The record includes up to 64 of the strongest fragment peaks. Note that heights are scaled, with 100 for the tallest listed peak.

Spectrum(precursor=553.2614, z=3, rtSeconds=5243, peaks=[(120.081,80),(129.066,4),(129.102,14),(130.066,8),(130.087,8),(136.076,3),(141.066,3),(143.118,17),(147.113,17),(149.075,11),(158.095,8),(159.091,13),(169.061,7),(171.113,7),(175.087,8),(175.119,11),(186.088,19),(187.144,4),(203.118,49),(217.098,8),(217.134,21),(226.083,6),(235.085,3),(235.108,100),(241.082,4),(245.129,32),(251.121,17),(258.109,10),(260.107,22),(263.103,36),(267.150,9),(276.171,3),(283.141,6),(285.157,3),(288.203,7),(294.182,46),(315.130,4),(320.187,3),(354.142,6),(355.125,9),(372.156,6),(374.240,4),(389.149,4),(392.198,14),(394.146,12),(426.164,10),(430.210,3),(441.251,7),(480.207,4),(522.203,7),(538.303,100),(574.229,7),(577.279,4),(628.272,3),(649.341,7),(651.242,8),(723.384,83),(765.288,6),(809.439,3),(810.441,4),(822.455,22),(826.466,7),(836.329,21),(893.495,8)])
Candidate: DFMQENAVGQPFFK
Est. probability: 99%
Monoisotopic mass: 1656.7606 Da; Matched intensity: 75%; Cleavages seen: 11 of 13; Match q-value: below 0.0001; Protein: Ketol-acid reductoisomerase (NADP(+)) (ilvC, A1B2W3); Position in protein: 291-304; Observed mass: 1656.762 Da
Peak annotations: 120.081 [imm(F)]; 129.102 [y1-H2O]; 130.087 [y1-NH3]; 143.118 [int(AV-CO)]; 147.113 [y1]; 171.113 [int(AV)]; 186.088 [int(NA)]; 217.134 [int(PF-CO)]; 235.108 [a2]; 245.129 [int(PF)]; 258.109 [int(QE)]; 260.107 [int(MQ)]; 263.103 [b2]; 276.171 [y2-H2O]; 283.141 [int(GQP)]; 285.157 [int(NAV)]; 294.182 [y2]; 315.130 [int(ENA)]; 389.149 [int(MQE)]; 392.198 [int(PFF)]; 394.146 [b3]; 430.210 [int(GQPF)]; 441.251 [y3]; 522.203 [b4]; 538.303 [y4]; 649.341 [y5-NH3]; 651.242 [b5]; 723.384 [y6]; 765.288 [b6]; 822.455 [y7]; 836.329 [b7]; 893.495 [y8]

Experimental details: The sample under study is from Paracoccus denitrificans PD1222. Sample details: strain: PD1222; material: cells; time: mid-exponential phase; extract: SDS lysate, tryptic peptides (SP3). The sample was digested using trypsin. Spectrometer: Q Exactive.